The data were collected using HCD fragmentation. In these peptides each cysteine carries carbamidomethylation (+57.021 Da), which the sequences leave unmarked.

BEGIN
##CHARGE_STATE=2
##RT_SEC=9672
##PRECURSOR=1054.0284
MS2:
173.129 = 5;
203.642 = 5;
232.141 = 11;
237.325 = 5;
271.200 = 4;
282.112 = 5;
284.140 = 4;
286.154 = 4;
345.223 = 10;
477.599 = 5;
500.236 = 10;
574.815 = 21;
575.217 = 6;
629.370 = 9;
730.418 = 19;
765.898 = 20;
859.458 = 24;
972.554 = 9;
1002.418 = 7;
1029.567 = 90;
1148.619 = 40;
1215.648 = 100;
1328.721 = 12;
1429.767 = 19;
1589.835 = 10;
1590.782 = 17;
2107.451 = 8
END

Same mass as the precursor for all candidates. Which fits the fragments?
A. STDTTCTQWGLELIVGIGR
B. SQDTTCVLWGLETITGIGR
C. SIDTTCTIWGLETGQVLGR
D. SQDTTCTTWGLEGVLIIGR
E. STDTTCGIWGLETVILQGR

Choose C, SIDTTCTIWGLETGQVLGR. Ion types: b and y; matched: 2 for A, 2 for B, 11 for C, 2 for D and 1 for E.

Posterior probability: 0.99
Explained peaks:
m/z 173.129: a2
m/z 232.141: y2
m/z 345.223: y3
m/z 500.236: b5-H2O
m/z 629.370: y6
m/z 730.418: y7
m/z 859.458: y8
m/z 972.554: y9
m/z 1029.567: y10
m/z 1215.648: y11
m/z 1328.721: y12
m/z 1429.767: y13
m/z 1589.835: y14